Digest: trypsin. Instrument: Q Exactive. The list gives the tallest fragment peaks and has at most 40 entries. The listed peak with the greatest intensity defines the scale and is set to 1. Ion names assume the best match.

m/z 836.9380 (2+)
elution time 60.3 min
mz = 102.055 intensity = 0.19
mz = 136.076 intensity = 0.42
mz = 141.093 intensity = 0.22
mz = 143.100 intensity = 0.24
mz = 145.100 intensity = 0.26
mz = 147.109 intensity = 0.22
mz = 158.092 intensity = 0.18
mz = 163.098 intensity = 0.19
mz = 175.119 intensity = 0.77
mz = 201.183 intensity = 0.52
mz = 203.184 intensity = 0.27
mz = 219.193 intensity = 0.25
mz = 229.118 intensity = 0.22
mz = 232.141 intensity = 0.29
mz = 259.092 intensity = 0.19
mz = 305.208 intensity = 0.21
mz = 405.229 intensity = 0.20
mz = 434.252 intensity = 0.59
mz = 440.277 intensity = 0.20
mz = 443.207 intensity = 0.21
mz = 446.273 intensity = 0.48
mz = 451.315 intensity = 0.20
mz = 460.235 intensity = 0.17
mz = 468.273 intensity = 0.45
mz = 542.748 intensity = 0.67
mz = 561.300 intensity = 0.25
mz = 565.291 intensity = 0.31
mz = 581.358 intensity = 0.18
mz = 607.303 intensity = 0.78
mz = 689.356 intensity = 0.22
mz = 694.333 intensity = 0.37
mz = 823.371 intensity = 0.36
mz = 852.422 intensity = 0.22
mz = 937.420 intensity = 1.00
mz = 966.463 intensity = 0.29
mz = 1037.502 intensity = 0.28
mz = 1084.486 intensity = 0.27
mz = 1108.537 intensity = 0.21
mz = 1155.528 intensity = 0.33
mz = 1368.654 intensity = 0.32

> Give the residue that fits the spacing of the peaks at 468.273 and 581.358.
The peaks are 113.085 apart, matching leucine or isoleucine (L/I) with residue mass 113.084.

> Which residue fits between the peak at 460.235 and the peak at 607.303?
gap=147.068; residue=phenylalanine (F); residue mass=147.068

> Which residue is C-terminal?
R, that is, arginine.

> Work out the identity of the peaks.
102.06 imm(E)
136.08 imm(Y)
158.09 y_1-NH3
175.12 y_1
440.28 a_1
443.21 y_4-NH3
460.24 y_4
468.27 b_1
581.36 b_2
607.30 y_5

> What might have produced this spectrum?
[iTRAQ8plex]-YLLEQDFPGMR - firm, 99%

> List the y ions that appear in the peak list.
y1, y4 and y5.

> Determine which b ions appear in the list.
b1 and b2.